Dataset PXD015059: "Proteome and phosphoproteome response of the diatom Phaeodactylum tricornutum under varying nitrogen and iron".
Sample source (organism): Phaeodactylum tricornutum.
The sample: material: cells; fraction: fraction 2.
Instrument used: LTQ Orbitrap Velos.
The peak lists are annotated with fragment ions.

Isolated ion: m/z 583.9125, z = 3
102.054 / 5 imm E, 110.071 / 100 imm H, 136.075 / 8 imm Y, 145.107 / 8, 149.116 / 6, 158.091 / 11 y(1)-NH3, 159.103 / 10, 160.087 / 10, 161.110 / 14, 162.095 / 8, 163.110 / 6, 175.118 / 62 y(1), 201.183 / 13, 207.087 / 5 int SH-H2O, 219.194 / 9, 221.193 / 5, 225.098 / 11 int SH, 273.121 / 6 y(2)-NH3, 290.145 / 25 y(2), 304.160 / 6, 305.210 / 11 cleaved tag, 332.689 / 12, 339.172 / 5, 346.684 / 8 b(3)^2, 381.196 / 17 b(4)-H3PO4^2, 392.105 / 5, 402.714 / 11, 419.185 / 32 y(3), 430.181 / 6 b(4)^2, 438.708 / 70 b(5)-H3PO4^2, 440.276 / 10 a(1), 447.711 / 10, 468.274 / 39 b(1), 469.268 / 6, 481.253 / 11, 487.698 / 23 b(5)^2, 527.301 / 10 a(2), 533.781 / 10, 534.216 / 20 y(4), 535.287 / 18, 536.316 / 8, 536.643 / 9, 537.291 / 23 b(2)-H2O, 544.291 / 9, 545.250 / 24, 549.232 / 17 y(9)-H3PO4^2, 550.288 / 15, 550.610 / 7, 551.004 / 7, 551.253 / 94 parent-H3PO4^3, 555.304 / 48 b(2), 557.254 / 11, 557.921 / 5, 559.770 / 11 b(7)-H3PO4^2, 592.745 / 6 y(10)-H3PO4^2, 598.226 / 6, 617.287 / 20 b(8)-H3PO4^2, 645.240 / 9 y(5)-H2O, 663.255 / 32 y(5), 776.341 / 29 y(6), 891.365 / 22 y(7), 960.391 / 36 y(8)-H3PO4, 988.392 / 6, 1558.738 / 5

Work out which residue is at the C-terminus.
Arginine (R)

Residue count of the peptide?
11 residues in total.

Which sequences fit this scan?
1) [iTRAQ8plex]-YSHS[Phospho]DLEDEDR (99%)

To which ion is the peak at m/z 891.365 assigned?
Peak at m/z 891.365, assigned y(7): the last 7 residues (DLEDEDR), charge 1+.

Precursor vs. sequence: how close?
The mass error is -2.3 ppm, as the calculated m/z is 583.9139.